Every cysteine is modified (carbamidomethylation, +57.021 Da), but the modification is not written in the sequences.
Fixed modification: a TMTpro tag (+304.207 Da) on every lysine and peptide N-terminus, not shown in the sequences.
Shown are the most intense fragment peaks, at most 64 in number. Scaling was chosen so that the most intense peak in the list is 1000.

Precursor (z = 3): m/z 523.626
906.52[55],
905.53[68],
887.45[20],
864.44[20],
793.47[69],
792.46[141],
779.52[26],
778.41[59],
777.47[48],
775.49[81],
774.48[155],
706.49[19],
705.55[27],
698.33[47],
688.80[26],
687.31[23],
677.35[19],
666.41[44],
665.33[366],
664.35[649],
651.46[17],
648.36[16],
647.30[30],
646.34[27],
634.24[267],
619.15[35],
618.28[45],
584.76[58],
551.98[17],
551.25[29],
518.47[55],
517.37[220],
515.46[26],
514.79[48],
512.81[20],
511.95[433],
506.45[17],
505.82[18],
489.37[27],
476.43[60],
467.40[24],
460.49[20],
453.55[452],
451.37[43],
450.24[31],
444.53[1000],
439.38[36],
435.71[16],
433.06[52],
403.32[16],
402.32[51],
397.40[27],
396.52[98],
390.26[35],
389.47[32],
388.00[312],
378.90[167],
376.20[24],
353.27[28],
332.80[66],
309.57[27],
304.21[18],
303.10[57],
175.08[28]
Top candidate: ALESSLFDVQR
How sure: almost certain, 99%
Theoretical neutral mass: 1567.8531 Da; Backbone bonds with an ion: 10 of 10; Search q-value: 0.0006; Measured neutral mass: 1567.856 Da; Cleavage: one end was not made by the enzyme; Residues whose order the peaks leave open: none
Peaks accounted for: b6-18(2+) = 444.53 | y5 = 664.35 | b6(2+) = 453.55 | y5 iso1 = 665.33 | b5-18(2+) = 388.00 | b9(2+) = 634.24 | y4 = 517.37 | b5-18 = 774.48 | b5 = 792.46 | b5(2+) = 396.52 | b5-18 iso1 = 775.49 | b5 iso1 = 793.47 | b6 = 905.53 | y5(2+) = 332.80 | y8(2+) = 476.43 | y2 = 303.10 | y4 iso1 = 518.47 | y3 = 402.32 | y6 = 777.47 | y6(2+) = 389.47 | y5-17 = 647.30 | y1 = 175.08 | b4 = 705.55 | b2 = 489.37 | y5-18 = 646.34 | b1 = 376.20 | y7 = 864.44 | y3 iso1 = 403.32 | y5-17 iso1 = 648.36

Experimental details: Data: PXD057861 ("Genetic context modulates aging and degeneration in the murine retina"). The sample was sourced from Mus musculus. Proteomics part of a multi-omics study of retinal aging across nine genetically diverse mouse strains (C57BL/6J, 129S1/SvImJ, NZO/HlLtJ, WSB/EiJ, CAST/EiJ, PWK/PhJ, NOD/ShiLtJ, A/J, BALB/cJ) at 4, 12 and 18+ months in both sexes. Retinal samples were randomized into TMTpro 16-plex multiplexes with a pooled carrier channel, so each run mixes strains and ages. Experimental condition: material: retina; mixed conditions: nine mouse strains at 4, 12 and 18 months, both sexes, plus pooled carrier channel. Digestion enzyme: trypsin. Fragment spectra were generated by CID and measured on Orbitrap Eclipse. Fragment masses are of low resolution, good to about 0.5 m/z.